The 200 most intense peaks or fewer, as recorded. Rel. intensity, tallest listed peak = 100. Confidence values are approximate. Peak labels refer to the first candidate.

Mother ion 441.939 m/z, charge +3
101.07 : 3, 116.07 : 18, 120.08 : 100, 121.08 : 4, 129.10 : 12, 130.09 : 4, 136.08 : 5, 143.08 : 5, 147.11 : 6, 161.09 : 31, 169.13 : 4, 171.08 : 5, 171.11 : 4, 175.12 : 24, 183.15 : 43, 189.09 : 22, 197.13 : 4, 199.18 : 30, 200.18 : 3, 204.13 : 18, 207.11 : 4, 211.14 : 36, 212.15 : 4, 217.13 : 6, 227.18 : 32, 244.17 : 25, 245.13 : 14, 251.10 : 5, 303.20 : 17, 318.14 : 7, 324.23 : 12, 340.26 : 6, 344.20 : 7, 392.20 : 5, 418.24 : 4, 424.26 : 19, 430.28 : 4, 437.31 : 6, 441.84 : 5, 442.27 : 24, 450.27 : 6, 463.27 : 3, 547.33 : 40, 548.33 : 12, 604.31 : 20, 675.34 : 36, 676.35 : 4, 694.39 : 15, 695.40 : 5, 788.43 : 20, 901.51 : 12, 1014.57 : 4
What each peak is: 169.13 [a2]; 175.12 [y1]; 197.13 [b2]; 418.24 [y3]; 604.31 [y5]; 675.34 [y6]; 676.35 [y6 M+1]; 788.43 [y7]; 901.51 [y8]
Rank 1: VPLLLIAGEKDR, probability 99%
Mods: none
Elemental formula: C60H106N16O17
Share of listed intensity explained: 17%
Cleavages seen: 7 of 11
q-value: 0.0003
Measured neutral mass: 1322.795 Da
Residues the ladder does not order: V1-P2, G8-E9, K10-D11
Likely co-fragmented peptide: TSFPFVGK (2+), giving 147.11 [y1]; 189.09 [b2]; 204.13 [y2]; 303.20 [y3]; 450.27 [y4]; 547.33 [y5]; 694.39 [y6]

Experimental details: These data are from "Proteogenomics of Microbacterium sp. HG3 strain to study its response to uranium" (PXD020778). Organism(s): Microbacterium sp. Sample details: strain: HG3. Enzyme used for proteolysis: trypsin. The spectra were recorded on Q Exactive HF.